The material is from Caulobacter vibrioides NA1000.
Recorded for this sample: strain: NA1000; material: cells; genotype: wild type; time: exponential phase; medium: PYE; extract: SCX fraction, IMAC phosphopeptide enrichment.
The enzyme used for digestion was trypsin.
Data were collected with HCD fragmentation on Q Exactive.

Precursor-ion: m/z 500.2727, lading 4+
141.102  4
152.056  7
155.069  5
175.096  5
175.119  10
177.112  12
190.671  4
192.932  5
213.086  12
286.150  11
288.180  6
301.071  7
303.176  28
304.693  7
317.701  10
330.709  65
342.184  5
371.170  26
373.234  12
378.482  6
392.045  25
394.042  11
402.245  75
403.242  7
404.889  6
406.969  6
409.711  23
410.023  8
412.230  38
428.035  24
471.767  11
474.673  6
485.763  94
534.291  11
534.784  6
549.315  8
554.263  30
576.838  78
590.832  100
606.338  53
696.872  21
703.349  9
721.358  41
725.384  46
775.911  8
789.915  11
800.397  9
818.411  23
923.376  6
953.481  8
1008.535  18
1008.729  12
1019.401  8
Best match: ANRPDLRFPLPDGFVQR
Certainty: 0.99
PTMs: none
Elemental formula: C90H140N28O24
Calculated monoisotopic mass: 1997.0595 Da
Error: +1.1 ppm
Share of listed intensity explained: 61%
Bonds covered: 12 of 16
Protein match: Formamidopyrimidine-DNA glycosylase (mutM, B8GVY4)
Residues: 28-44
Organism: Caulobacter vibrioides
Precursor neutral mass: 1997.062 Da
Labelled peaks: 175.119 = y1, 213.086 = int. PD, 286.150 = y2-NH3, 303.176 = y2, 342.184 = b3, 402.245 = y3, 409.711 = y7 2+, 412.230 = b7 2+, 485.763 = b8 2+, 534.291 = b9 2+, 549.315 = y4, 554.263 = b5, 590.832 = b10 2+, 606.338 = y5, 696.872 = b12 2+, 703.349 = y6-H2O, 721.358 = y6, 725.384 = b13 2+, 789.915 = b14-H2O 2+, 800.397 = y7-H2O, 818.411 = y7, 953.481 = b8-NH3